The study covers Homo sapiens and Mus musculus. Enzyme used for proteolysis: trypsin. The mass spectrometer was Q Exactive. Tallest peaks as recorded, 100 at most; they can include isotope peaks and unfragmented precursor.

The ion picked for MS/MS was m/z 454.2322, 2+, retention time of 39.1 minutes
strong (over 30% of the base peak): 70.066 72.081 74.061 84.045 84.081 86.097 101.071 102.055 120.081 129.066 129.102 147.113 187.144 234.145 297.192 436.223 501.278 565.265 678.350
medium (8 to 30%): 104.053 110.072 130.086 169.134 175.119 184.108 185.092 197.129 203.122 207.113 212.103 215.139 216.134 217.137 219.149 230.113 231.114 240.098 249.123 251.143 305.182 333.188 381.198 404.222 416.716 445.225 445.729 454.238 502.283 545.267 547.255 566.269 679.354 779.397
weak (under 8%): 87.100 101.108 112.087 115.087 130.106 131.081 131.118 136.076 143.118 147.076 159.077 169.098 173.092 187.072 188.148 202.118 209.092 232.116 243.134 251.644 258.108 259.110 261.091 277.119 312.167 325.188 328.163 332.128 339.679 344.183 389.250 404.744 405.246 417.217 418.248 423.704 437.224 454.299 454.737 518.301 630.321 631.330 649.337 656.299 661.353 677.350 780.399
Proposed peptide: GATIEMASK
How sure: high
Other contenders: none found
Modifications: none; Molecular formula: C37H66N10O14S; Bonds covered: 7 of 8; Species: Homo sapiens; Precursor neutral mass: 906.450 Da; Order not shown by the fragments: G1-A2
Labelled peaks:
| m/z | ion |
|---|---|
| 147.113 | y1 |
| 234.145 | y2 |
| 305.182 | y3 |
| 436.223 | y4 |
| 565.265 | y5 |
| 678.350 | y6 |
| 339.679 | y6^2 |
| 779.397 | y7 |
| 129.066 | b2 |
| 230.113 | b3 |
| 129.102 | y1-18 |
| 130.086 | y1-17 |
| 216.134 | y2-18 |
| 547.255 | y5-18 |
| 381.198 | y7-18^2 |
| 416.716 | y8-18^2 |
| 212.103 | b3-18 |
| 325.188 | b4-18 |
| 101.071 | a2 |
| 202.118 | a3 |
| 445.225 | parent-18^2 |
| 131.081 | internal AS-28 |
| 159.077 | internal AS |
| 173.092 | internal AT |
| 187.144 | internal TI-28 |
| 197.129 | internal TI-18 |
| 215.139 | internal TI |
| 243.134 | internal IE |
| 261.091 | internal EM |
| 332.128 | internal EMA |
| 344.183 | internal TIE |
| 74.061 | immonium T |
| 84.045 | immonium E-18 |
| 84.081 | immonium K-17 |
| 86.097 | immonium L/I |
| 101.108 | immonium K |
| 102.055 | immonium E |
| 104.053 | immonium M |
| 87.100 | immonium L/I isotope |
| 130.106 | y1-18 isotope |
| 188.148 | internal TI-28 isotope |
| 417.217 | y8-18^2 isotope |
| 437.224 | y4 isotope |
| 445.729 | parent-18^2 isotope |
| 566.269 | y5 isotope |
| 679.354 | y6 isotope |
| 780.399 | y7 isotope |